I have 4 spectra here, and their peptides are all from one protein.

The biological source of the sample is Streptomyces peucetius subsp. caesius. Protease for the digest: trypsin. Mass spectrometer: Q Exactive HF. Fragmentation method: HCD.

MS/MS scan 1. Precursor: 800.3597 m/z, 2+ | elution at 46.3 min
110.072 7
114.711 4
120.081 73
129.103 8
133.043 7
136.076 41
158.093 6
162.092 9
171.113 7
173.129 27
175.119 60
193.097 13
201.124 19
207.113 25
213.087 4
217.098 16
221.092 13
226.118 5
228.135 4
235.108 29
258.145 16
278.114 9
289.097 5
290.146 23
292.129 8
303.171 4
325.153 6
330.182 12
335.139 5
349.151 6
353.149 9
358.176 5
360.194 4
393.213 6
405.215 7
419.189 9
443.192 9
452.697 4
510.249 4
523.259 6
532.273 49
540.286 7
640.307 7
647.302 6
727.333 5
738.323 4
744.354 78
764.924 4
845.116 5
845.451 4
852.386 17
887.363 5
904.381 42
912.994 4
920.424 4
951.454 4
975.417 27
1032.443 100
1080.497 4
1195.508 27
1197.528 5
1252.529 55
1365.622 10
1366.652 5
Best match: FSLGYGAC[+57.0215]PDLEDR
Conf.: almost certain, 99%
Fragment ions: F immonium 120.081, C(cam) immonium 133.043, Y immonium 136.076, y1-NH3+ 158.093, int. LG 171.113, int. SL-CO 173.129, y1+ 175.119, int. GY-CO 193.097, int. SL 201.124, a2+ 207.113, int. PD 213.087, b2-H2O+ 217.098, int. GY 221.092, b2+ 235.108, int. SLG 258.145, int. GYG 278.114, int. GAC[+57.0215] 289.097, y2+ 290.146, int. YGA 292.129, b3-H2O+ 330.182, int. GYGA 349.151, b4+ 405.215, y3+ 419.189, y7++ 452.697, y4+ 532.273, y5+ 647.302, y6-NH3+ 727.333, y6+ 744.354, y7-NH3+ 887.363, y7+ 904.381, y8+ 975.417, y9+ 1032.443, y10+ 1195.508, y11+ 1252.529, y12+ 1365.622

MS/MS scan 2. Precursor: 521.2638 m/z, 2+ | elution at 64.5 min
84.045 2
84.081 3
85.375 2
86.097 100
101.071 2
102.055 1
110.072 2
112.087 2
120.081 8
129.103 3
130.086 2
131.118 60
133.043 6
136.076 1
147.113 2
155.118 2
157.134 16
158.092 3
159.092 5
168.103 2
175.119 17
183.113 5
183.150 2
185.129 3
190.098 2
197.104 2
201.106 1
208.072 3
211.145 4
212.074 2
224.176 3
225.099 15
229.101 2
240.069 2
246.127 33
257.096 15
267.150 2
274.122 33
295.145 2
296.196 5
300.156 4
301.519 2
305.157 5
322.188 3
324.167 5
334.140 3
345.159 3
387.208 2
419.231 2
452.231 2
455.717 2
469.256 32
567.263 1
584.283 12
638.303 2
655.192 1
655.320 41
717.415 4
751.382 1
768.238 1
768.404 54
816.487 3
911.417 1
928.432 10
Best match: LC[+57.0215]LADFFR
Conf.: almost certain, 99%
Fragment ions: L/I immonium 86.097, R-NH3 immonium 112.087, F immonium 120.081, C(cam) immonium 133.043, int. LA-CO 157.134, y1-NH3+ 158.092, y1+ 175.119, int. LA 185.129, a2+ 246.127, int. FF-CO 267.150, b2+ 274.122, int. FF 295.145, int. LAD 300.156, y2+ 322.188, int. ADF 334.140, int. C[+57.0215]LA 345.159, b3+ 387.208, y3-NH3+ 452.231, y7-H2O++ 455.717, y3+ 469.256, y4+ 584.283, y5+ 655.320, y6-NH3+ 751.382, y6+ 768.404, y7-NH3+ 911.417, y7+ 928.432

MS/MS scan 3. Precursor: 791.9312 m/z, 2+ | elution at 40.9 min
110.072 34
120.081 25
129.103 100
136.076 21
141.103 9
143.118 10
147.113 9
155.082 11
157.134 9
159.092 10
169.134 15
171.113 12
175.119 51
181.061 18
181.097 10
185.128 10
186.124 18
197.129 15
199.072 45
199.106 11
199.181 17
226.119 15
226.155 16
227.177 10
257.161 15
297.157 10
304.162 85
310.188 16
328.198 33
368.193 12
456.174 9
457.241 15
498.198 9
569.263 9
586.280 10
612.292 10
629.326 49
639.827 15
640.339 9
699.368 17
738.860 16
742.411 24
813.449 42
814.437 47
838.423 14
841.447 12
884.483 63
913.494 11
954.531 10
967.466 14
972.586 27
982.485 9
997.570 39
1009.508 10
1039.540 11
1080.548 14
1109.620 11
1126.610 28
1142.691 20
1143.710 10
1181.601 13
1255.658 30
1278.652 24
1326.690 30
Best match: AGKAEELAALPLDER
Conf.: almost certain, 99%
Fragment ions: int. LA-CO 157.134, y1+ 175.119, int. LA 185.128, int. GK 186.124, b3+ 257.161, y2+ 304.162, b4-H2O+ 310.188, b4+ 328.198, b5+ 457.241, b6+ 586.280, y5+ 629.326, b7+ 699.368, y6+ 742.411, y7+ 813.449, b9+ 841.447, y8+ 884.483, b10+ 954.531, y9+ 997.570, y10+ 1126.610, y11+ 1255.658, y12+ 1326.690

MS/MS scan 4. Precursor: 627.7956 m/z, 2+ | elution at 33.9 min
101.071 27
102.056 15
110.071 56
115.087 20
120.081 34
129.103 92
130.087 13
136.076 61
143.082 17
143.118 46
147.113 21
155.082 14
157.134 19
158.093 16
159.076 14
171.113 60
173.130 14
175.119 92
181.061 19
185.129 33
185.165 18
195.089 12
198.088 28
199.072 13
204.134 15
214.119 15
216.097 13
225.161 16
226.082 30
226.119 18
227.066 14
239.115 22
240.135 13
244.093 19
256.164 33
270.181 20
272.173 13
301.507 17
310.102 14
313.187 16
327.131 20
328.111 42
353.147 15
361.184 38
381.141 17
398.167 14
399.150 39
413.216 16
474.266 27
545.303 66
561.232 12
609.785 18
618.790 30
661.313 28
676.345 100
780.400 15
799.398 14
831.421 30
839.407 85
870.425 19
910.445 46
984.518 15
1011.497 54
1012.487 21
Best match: QDTAYMAIGER
Conf.: almost certain, 99%
Fragment ions: a1+ 101.071, E immonium 102.056, Y immonium 136.076, int. IG-CO 143.118, int. AI-CO 157.134, y1-NH3+ 158.093, int. IG 171.113, y1+ 175.119, int. AI 185.129, a2+ 216.097, b2-H2O+ 226.082, b2-NH3+ 227.066, b2+ 244.093, b3-H2O+ 327.131, b3-NH3+ 328.111, y3+ 361.184, b4-H2O+ 398.167, b4-NH3+ 399.150, y4+ 474.266, y5+ 545.303, b5-H2O+ 561.232, prec-H2O++ 618.790, y6+ 676.345, y7+ 839.407, y8+ 910.445, y9+ 1011.497

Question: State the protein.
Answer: Methionine synthase (metH, A0ABY6I2M6).

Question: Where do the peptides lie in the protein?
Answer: QDTAYMAIGER (345-355), AGKAEELAALPLDER (639-653), LCLADFFR (1020-1027), FSLGYGACPDLEDR (1113-1126).

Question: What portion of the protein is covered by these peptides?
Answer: Out of 1170 residues, 48; that is 4%.